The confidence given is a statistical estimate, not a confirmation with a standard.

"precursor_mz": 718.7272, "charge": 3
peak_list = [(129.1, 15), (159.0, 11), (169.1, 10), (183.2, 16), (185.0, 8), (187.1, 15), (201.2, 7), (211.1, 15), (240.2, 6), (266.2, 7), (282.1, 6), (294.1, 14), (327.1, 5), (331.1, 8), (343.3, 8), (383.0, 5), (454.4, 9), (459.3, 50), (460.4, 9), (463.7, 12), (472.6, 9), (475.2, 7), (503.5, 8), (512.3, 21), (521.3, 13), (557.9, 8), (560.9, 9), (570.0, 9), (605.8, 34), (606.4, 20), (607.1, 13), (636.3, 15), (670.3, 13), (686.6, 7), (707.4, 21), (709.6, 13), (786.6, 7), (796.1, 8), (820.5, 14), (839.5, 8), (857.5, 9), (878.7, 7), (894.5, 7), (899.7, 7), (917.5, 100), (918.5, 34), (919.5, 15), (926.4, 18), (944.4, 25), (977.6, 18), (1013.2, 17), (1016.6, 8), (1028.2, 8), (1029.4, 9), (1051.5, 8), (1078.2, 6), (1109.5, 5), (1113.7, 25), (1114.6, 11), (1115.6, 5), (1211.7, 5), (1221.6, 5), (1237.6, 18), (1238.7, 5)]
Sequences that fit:
* VSATDKPASSPPVPLASTSTLK 0.90
Mods: none; Formula: C94H160N24O33; Monoisotopic mass: 2153.1580 Da; Precursor mass error: +0.8 ppm; Protein's organism: Mus musculus; Order not shown by the fragments: A3-S9, S17-K22
What each peak is: y6 636.3; y7 +A 707.4; y8 +L 820.5; y9 +P 917.5; y9(2+) 459.3; y10 +V 1016.6; y11 +P 1113.7; y12(2+) +P 605.8; y21(2+) 1028.2; b2 +VS 187.1; b9 857.5; b10 +S 944.4; b11(2+) +P 521.3; b12(2+) +P 570.0; b13 +V 1237.6; y1-H2O 129.1; y3-H2O 343.3; b2-H2O 169.1; b3-H2O 240.2; b10-H2O 926.4; b11-H2O(2+) 512.3; a2 159.0; a4 331.1; b12-H2O(2+) or y17(3+) 560.9; y9 isotope 918.5; y11 isotope 1114.6; b13 isotope 1238.7

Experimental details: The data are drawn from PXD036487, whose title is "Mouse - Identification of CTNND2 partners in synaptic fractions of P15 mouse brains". Sample origin: Mus musculus. Brain subcellular fractionation gave CHAPS-solubilised synaptic membranes; co-IP used anti-CTNND2 or IgG cross-linked to protein G magnetic beads; on-bead trypsin/LysC digestion; C18 StageTip desalting; LC-MS/MS on an Orbitrap Fusion. Sample conditions: strain: Swiss; material: brain synaptic membrane fraction; time: postnatal day 15. The protease here was trypsin. Spectra from Orbitrap Fusion, fragmentation method HCD. Expect fragment mass errors of up to 0.5 m/z.